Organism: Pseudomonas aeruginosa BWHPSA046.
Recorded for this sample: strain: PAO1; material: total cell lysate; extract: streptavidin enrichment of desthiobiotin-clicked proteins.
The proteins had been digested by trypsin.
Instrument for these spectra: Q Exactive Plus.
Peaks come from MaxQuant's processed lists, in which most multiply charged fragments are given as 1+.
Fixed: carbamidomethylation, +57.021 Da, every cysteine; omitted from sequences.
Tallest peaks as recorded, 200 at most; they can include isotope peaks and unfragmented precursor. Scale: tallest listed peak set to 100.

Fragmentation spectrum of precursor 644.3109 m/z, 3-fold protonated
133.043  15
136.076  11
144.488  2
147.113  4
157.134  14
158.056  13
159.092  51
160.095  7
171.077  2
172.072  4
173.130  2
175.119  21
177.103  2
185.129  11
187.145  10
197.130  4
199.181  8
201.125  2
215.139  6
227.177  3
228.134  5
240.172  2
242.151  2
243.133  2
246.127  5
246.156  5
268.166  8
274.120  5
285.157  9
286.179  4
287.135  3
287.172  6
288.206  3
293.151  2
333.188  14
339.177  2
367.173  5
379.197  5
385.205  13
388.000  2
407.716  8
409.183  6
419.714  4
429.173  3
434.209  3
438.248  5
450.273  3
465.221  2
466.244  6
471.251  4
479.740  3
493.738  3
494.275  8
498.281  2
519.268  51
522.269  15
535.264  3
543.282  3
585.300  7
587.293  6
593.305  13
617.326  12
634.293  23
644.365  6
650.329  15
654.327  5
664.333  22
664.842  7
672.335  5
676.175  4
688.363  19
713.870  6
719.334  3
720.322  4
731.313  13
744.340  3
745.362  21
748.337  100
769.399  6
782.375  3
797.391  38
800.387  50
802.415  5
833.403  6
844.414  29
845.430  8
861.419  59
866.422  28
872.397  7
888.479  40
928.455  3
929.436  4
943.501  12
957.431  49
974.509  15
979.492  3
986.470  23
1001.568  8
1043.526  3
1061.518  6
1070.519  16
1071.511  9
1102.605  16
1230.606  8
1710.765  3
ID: AAEHIAGFCLLNDWSAR
Chance of being right: 0.99
Formula: C85H127N25O25S
Monoisotopic mass: 1929.9156 Da
Precursor mass error: -2.4 ppm
Intensity explained: 51%
Cleavages seen: 13 of 16
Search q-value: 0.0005
Annotation: 175.12 y1; 246.16 y2; 333.19 y3; 519.27 y4; 634.29 y5; 748.34 y6; 861.42 y7; 974.51 y8; 409.18 b4; 522.27 b5; 593.31 b6; 650.33 b7; 797.39 b8; 957.43 b9; 1070.52 b10; 731.31 y6-17; 494.28 a5; 769.40 a8; 929.44 a9; 157.13 int. IA-28; 185.13 int. IA; 199.18 int. LL-28; 227.18 int. LL; 228.13 int. LN; 242.15 int. IAG; 246.13 int. CL-28; 274.12 int. CL; 133.04 Imm-C(cam); 159.09 Imm-W; 160.10 Imm-W 13C